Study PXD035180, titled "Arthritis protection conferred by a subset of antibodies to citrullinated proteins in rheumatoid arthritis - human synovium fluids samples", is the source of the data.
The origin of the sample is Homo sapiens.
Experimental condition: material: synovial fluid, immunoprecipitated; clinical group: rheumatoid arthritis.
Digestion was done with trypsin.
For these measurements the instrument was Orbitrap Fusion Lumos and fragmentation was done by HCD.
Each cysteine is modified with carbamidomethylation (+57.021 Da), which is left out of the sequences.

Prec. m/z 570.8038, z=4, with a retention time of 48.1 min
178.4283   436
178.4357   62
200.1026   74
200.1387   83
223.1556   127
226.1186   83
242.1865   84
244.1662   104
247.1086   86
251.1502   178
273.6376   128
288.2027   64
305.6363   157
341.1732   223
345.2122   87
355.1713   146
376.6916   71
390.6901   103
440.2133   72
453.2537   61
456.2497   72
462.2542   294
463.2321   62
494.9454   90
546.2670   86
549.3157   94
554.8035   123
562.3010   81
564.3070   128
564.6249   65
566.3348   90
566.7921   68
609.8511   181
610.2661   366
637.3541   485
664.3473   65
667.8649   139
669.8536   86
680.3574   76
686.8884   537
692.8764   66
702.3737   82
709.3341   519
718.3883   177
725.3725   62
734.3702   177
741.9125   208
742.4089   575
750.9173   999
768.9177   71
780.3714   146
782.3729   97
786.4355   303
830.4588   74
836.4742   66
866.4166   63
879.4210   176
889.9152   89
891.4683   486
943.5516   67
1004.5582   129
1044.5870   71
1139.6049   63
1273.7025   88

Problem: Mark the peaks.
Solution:
244.1662 y2
345.2122 y3
702.3737 y6
830.4588 y7
943.5516 y8
1044.5870 y9
1273.7025 y11
637.3541 y11^2+
686.8884 y12^2+
750.9173 y13^2+
786.4355 y14^2+
463.2321 b4
610.2661 b5
305.6363 b5^2+
709.3341 b6
355.1713 b6^2+
780.3714 b7
390.6901 b7^2+
741.9125 y13-18^2+
742.4089 y13-17^2+
226.1186 b2-17
546.2670 b10-17^2+
554.8035 precursor-64^4+
200.1026 int. AQ
242.1865 int. LK

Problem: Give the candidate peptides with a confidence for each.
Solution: NKYGM[+15.9949]VAQVTQTLKLEDTPK
ID confidence: 0.99
Also possible: n/a

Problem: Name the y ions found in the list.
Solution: y2, y3, y6, y7, y8, y9, y11, y12, y13 and y14.

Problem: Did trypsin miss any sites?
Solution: The sequence shows 2: after K2 and K14.

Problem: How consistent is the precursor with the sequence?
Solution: By calculation the m/z is 570.8031, which means an error of +1.3 ppm.